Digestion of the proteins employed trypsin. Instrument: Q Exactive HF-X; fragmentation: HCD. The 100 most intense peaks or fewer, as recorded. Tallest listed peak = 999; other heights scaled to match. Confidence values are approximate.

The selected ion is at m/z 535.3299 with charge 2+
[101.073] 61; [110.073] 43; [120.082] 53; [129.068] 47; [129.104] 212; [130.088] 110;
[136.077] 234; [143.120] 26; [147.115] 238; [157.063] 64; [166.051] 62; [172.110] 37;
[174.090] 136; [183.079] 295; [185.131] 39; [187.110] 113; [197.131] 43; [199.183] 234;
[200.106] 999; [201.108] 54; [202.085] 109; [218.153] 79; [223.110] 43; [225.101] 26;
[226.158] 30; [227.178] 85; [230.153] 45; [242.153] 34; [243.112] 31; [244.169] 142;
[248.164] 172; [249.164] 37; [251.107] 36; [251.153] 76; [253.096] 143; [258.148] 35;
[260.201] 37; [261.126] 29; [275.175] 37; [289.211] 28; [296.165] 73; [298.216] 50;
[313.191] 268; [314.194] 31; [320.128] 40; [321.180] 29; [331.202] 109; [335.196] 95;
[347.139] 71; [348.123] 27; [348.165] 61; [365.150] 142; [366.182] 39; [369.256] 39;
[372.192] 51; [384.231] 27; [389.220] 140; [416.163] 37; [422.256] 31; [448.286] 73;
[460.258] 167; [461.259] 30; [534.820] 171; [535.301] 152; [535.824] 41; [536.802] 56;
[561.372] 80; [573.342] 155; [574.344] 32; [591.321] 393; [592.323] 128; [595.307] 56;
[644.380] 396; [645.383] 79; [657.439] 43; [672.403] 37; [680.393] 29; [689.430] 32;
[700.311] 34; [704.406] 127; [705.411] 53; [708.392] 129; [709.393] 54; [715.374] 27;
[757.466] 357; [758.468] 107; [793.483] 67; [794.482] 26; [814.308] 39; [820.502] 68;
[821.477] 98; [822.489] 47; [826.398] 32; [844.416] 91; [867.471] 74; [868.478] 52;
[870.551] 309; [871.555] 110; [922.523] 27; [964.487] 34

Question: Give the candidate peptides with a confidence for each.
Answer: AQIIALANQK - 0.99

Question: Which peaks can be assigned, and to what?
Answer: Q immonium 101.073; y_1-H2O 129.104; y_1-NH3 130.088; y_1 147.115; a_2 172.110; b_2-NH3 183.079; internal IA 185.131; internal II-CO 199.183; b_2 200.106; b_2 isotope 201.108; internal II 227.178; internal QI 242.153; internal NQ 243.112; y_2-NH3 258.148; y_2 275.175; b_3-NH3 296.165; internal IIA 298.216; b_3 313.191; b_3 isotope 314.194; internal IALA 369.256; y_3-NH3 372.192; y_3 389.220; y_4 460.258; y_4 isotope 461.259; y_5 573.342; y_5 isotope 574.344; y_6 644.380; y_6 isotope 645.383; y_7 757.466; y_7 isotope 758.468; y_8 870.551; y_8 isotope 871.555
Probably co-isolated: NSYLPYSPK [z=2] - b_2 202.085; y_2 244.169; y_3 331.202; b_3 365.150; y_5 591.321; y_6 704.406; y_7 867.471